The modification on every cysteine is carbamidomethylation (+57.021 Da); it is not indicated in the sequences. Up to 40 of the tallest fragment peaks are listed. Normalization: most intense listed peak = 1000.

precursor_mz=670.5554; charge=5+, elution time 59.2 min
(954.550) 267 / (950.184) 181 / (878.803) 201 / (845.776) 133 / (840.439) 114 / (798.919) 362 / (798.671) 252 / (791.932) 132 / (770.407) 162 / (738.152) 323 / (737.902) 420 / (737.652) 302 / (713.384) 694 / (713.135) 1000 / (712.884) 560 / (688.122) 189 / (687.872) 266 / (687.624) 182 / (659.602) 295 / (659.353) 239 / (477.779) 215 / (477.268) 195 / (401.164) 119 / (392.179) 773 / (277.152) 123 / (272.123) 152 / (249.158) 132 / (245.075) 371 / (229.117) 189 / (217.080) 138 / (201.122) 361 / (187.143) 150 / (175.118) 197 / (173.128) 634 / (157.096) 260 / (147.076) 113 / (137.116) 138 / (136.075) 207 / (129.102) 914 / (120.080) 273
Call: GVDEVTIVNILTNRSNAQRQDIAFAYQRR isolated at M+1 (confidence 85%); something else (confidence 15%)
Chemical formula: C143H235N47O46
Explained intensity: 23%
Cleavages seen: 8 of 28
Protein: Annexin A2 (ANXA2, P07355)
Residues: 50-78
Peak annotations:
(954.550) 267 unassigned / (950.184) 181 y24(3+) / (878.803) 201 y22(3+) / (845.776) 133 y21(3+) / (840.439) 114 y6 / (798.919) 362 unassigned / (798.671) 252 unassigned / (791.932) 132 unassigned / (770.407) 162 unassigned / (738.152) 323 unassigned / (737.902) 420 unassigned / (737.652) 302 unassigned / (713.384) 694 unassigned / (713.135) 1000 unassigned / (712.884) 560 unassigned / (688.122) 189 unassigned / (687.872) 266 unassigned / (687.624) 182 unassigned / (659.602) 295 unassigned / (659.353) 239 unassigned / (477.779) 215 unassigned / (477.268) 195 unassigned / (401.164) 119 b4 / (392.179) 773 unassigned / (277.152) 123 unassigned / (272.123) 152 b3 / (249.158) 132 unassigned / (245.075) 371 unassigned / (229.117) 189 unassigned / (217.080) 138 unassigned / (201.122) 361 unassigned / (187.143) 150 unassigned / (175.118) 197 y1 / (173.128) 634 unassigned / (157.096) 260 b2 / (147.076) 113 unassigned / (137.116) 138 unassigned / (136.075) 207 immonium Y / (129.102) 914 a2 / (120.080) 273 immonium F

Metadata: Sample origin: Homo sapiens. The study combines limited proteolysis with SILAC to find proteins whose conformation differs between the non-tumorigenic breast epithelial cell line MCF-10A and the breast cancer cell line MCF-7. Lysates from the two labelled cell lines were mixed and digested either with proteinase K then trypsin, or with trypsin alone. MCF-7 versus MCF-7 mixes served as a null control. Sample conditions: material: cell lysate; method: SILAC, Q Exactive; silac pair: MCF-10A vs MCF-7. Proteins were subjected to digestion with trypsin. MS2 fragmentation method: HCD.